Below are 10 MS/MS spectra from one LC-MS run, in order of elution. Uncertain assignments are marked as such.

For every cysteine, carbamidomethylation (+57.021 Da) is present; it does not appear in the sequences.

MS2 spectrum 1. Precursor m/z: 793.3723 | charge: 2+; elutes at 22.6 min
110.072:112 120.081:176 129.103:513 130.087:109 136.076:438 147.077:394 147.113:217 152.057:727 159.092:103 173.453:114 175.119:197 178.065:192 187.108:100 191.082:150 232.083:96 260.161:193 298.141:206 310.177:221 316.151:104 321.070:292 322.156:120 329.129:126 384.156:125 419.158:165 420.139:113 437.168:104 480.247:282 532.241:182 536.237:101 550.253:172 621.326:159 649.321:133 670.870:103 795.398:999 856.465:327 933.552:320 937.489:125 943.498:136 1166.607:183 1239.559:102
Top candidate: CCVSGAGEIKVDYK
Confidence in the match: highly likely, 90%
Lower-ranked matches: nothing close
Matched peaks: 129.103: y1-18, 136.076: imm(Y), 321.070: b2, 310.177: y2, 147.113: y1, 1166.607: y11, 420.139: b3, 130.087: y1-17

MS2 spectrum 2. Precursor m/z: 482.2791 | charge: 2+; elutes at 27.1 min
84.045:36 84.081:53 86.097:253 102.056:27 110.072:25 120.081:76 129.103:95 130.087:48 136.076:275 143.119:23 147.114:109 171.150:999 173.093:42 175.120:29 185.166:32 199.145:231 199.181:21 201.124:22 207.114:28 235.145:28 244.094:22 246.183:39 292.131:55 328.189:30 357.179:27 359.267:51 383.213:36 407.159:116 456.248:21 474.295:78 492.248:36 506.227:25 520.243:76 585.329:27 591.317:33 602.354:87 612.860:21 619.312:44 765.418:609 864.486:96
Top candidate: VVYQDLVK
Confidence in the match: almost certain, 99%
Lower-ranked matches: nothing close
Matched peaks: 171.150: a2, 765.418: y6, 136.076: imm(Y), 86.097: imm(L/I), 199.145: b2, 407.159: internal YQD, 147.114: y1, 864.486: y7, 129.103: y1-18, 602.354: y5, 474.295: y4, 520.243: internal YQDL, 292.131: internal YQ, 84.081: imm(K-17), 359.267: y3, 130.087: y1-17, 246.183: y2, 84.045: imm(Q-17), 383.213: y6(2+), 328.189: internal DLV, 357.179: internal QDL, 585.329: y5-17, 506.227: internal VYQD, 244.094: internal QD, 456.248: internal QDLV

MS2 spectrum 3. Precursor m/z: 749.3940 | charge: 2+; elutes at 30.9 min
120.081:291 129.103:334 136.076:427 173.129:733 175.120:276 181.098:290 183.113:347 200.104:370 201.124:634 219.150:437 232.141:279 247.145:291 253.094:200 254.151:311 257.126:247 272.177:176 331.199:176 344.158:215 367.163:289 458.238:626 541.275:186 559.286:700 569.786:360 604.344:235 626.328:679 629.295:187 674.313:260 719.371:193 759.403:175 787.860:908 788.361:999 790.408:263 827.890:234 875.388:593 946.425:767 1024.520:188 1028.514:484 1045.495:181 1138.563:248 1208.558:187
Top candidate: FVLGGPHADTGLTGR
Confidence in the match: almost certain, 99%
Lower-ranked matches: nothing close
Matched peaks: 626.328: y13(2+), 219.150: a2, 569.786: y12(2+), 120.081: imm(F), 247.145: b2, 232.141: y2, 175.120: y1, 790.408: y8, 1138.563: y12, 604.344: y6, 719.371: y7, 1024.520: y10, 541.275: y11(2+)

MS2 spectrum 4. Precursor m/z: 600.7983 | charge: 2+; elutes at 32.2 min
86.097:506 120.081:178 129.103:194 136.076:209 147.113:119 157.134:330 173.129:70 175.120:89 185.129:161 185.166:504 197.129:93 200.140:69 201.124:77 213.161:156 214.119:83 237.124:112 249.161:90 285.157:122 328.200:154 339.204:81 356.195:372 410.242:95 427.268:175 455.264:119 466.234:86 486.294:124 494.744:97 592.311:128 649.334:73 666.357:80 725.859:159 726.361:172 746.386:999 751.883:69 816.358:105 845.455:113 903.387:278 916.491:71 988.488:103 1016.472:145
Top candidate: ALLSYDYNNK
Confidence in the match: more likely than not, 75%
Lower-ranked matches: AIISADYEYR, less likely, 5%
The evidence is split between these peptides.
Matched peaks for the leading candidate: 86.097: imm(L/I), 157.134: a2, 903.387: y7, 136.076: imm(Y), 129.103: y1-18, 185.129: b2, 1016.472: y8, 147.113: y1, 816.358: y6
Likely co-fragmented peptide: GGVAAVPGPFGSGK (2+), giving 214.119: b3, 285.157: b4, 356.195: b5, 455.264: b6, 592.311: y6, 649.334: y7, 746.386: y8, 845.455: y9, 916.491: y10

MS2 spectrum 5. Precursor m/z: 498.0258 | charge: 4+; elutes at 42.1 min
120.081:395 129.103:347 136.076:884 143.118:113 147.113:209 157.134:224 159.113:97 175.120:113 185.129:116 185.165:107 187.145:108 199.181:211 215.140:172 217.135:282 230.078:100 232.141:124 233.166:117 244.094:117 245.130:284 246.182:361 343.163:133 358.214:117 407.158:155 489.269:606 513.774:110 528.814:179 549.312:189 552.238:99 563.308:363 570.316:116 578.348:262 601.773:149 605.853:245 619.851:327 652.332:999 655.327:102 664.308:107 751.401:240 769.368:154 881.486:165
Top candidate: TSHTLNKVPFIVYGADVK
Confidence in the match: highly likely, 90%
Lower-ranked matches: nothing close
Matched peaks: 652.332: y6, 136.076: imm(Y), 489.269: y5, 120.081: imm(F), 563.308: b10(2+), 246.182: y2, 129.103: y1-18, 619.851: b11(2+), 245.130: internal PF, 217.135: internal PF-28, 751.401: y7, 147.113: y1, 215.140: internal TL, 881.486: b8, 407.158: internal YGAD, 343.163: internal GADV, 244.094: internal GAD, 358.214: internal PFI, 187.145: internal TL-28

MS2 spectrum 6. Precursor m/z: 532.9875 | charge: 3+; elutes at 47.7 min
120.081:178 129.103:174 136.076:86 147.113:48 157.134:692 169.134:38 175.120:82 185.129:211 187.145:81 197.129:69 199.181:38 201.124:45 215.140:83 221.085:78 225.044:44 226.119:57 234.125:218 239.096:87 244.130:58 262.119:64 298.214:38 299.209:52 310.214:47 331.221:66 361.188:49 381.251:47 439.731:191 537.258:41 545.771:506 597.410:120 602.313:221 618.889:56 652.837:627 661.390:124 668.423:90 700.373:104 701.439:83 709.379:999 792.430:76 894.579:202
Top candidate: NFVVDKPVTPVLIR
Confidence in the match: highly likely, 90%
Lower-ranked matches: nothing close
Matched peaks: 234.125: a2, 894.579: y8, 120.081: imm(F), 597.410: y5, 668.423: y12(2+), 175.120: y1, 262.119: b2, 618.889: y11(2+), 299.209: y5(2+), 361.188: b3

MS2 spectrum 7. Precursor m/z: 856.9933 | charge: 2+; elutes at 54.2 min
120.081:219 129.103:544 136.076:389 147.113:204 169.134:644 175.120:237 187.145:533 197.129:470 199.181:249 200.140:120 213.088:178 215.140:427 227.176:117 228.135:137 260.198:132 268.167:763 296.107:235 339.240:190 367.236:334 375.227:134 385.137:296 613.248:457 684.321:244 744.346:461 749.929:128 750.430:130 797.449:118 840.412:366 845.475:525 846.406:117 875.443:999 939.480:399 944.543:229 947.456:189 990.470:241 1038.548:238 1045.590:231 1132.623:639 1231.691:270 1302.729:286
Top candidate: LTPVAVSTLGAQTIDVK
Confidence in the match: highly likely, 90%
Lower-ranked matches: nothing close
Matched peaks: 268.167: internal PVA, 1132.623: y11, 129.103: y1-18, 187.145: a2, 197.129: b2-18, 215.140: b2, 367.236: internal PVAV, 1302.729: y13, 1231.691: y12, 1045.590: y10, 944.543: y9, 147.113: y1, 750.430: y15(2+) iso1, 749.929: y15(2+)

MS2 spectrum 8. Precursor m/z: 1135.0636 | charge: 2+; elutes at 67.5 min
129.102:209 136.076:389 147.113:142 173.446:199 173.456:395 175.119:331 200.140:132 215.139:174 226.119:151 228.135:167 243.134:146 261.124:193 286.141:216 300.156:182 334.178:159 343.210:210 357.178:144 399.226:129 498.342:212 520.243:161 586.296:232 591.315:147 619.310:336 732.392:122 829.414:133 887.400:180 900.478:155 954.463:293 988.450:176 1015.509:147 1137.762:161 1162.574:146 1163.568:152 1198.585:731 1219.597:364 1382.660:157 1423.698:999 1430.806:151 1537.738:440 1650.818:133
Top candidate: VGELGYINPQPLTWDNEPAR
Confidence in the match: almost certain, 99%
Lower-ranked matches: nothing close
Matched peaks: 1423.698: y12, 1198.585: y10, 1537.738: y13, 136.076: imm(Y), 619.310: b6, 175.119: y1, 586.296: y5, 286.141: b3, 343.210: y3, 129.102: a2, 300.156: internal GEL, 887.400: y7, 988.450: y8, 215.139: internal LT, 228.135: internal IN, 334.178: internal LGY, 226.119: internal PQ, 591.315: a6, 243.134: internal EL, 357.178: internal GELG, 1650.818: y14, 829.414: b8-17, 200.140: internal IN-28, 399.226: b4, 732.392: b7

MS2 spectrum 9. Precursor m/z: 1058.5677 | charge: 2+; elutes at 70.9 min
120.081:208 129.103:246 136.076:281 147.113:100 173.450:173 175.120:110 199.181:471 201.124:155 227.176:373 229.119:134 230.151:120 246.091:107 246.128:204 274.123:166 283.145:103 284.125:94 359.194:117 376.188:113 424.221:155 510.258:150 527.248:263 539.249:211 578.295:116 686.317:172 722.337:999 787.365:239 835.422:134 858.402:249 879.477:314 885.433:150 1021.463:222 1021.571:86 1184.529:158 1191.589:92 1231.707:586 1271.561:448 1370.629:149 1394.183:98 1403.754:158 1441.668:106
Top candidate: TKEPGSLGDPLYLDVAATLR
Confidence in the match: highly likely, 90%
Lower-ranked matches: nothing close
Matched peaks: 1231.707: y11, 879.477: y17(2+), 136.076: imm(Y), 527.248: internal PGSLGD, 1403.754: y13, 885.433: b9, 230.151: b2, 359.194: b3, 175.120: y1, 284.125: internal EPG, 1021.571: y9

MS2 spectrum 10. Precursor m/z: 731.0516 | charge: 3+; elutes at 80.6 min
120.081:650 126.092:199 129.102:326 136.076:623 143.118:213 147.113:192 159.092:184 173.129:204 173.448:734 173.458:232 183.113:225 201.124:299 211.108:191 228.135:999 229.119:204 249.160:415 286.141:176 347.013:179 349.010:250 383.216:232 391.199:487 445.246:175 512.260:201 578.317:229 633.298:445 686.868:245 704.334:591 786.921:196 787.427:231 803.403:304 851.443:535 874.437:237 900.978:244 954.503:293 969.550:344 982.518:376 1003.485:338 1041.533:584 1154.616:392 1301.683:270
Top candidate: LNYVESIAFISSELLEHAR
Confidence in the match: almost certain, 99%
Lower-ranked matches: nothing close
Matched peaks: 228.135: b2, 120.081: imm(F), 136.076: imm(Y), 1041.533: y9, 851.443: y15(2+), 391.199: b3, 1154.616: y10, 982.518: y17(2+), 201.124: internal SI, 954.503: y8, 1301.683: y11, 686.868: y12(2+), 900.978: y16(2+), 383.216: y3, 787.427: y14(2+) iso1, 183.113: internal SI-18, 173.129: internal SI-28, 229.119: internal VE, 512.260: y4, 786.921: y14(2+), 211.108: b2-17

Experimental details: Sample conditions: organism: mouse cecal microbiota; treatment: 100% U-13C glucose labelling; medium: deoxygenated M9 medium with 0.3 g/L sodium thioglycolate; setting: anaerobic incubation. The sample was digested using trypsin. Instrument used: Orbitrap Fusion Lumos. Fragmentation used: HCD.